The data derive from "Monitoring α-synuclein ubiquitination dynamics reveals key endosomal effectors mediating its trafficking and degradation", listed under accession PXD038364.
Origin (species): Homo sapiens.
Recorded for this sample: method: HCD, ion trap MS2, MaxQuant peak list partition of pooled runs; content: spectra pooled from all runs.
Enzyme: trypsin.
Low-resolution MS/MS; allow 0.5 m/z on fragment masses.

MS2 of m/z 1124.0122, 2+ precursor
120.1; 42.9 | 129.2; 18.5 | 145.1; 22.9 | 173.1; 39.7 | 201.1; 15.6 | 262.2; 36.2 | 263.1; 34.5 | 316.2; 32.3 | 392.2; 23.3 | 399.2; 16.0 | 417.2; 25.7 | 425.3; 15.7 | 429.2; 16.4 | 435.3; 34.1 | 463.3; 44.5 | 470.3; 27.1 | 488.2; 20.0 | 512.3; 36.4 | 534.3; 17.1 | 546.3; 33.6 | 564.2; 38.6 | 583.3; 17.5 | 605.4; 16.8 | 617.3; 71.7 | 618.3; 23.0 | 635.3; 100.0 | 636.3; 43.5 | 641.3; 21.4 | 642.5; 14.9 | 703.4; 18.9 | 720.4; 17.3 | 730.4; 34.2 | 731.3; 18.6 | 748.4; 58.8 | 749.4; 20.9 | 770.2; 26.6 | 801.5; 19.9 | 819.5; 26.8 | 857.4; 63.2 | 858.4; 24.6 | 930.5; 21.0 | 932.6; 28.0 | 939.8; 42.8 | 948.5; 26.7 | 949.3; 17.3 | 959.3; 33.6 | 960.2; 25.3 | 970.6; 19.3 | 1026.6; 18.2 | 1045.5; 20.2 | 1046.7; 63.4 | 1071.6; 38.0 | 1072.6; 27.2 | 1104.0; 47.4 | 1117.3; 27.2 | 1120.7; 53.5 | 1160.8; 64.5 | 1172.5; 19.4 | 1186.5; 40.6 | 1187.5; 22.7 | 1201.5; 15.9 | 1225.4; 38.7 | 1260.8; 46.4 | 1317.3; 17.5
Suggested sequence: TAFDEAIAELDTLSEESYKD, 0.99
Modifications: none | Molecular formula: C97H147N21O40 | Precursor error: -0.7 ppm | Cleavages seen: 16 of 19 | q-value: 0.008 | Protein: 14-3-3 protein zeta/delta (YWHAZ, P63104) | Species: Homo sapiens | Precursor neutral mass: 2246.010 Da | Cleavage: one end was not made by the enzyme | Stretches of unproven order: T1-A2, F3-D4, K19-D20
Assigned peaks: b6 at 635.3; b6-H2O at 617.3; y7 at 857.4; b7 at 748.4; b6 M+1 at 636.3; imm. F at 120.1; y10 at 1186.5; b2 at 173.1; b5 at 564.2; y9 at 1071.6; y4 at 512.3; y2 at 262.2; b7-H2O at 730.4; b4 at 435.3; b5-H2O at 546.3; y9 M+1 at 1072.6; b8 at 819.5; b9 at 948.5; y6 at 770.2; b4-H2O at 417.2; y7 M+1 at 858.4; b6-H2O M+1 at 618.3; a2 at 145.1; y10 M+1 at 1187.5; y5 at 641.3; b9-H2O at 930.5; b7 M+1 at 749.4; b8-H2O at 801.5; y8 at 970.6; b7-H2O M+1 at 731.3; b9 M+1 at 949.3; a7 at 720.4; y3 at 425.3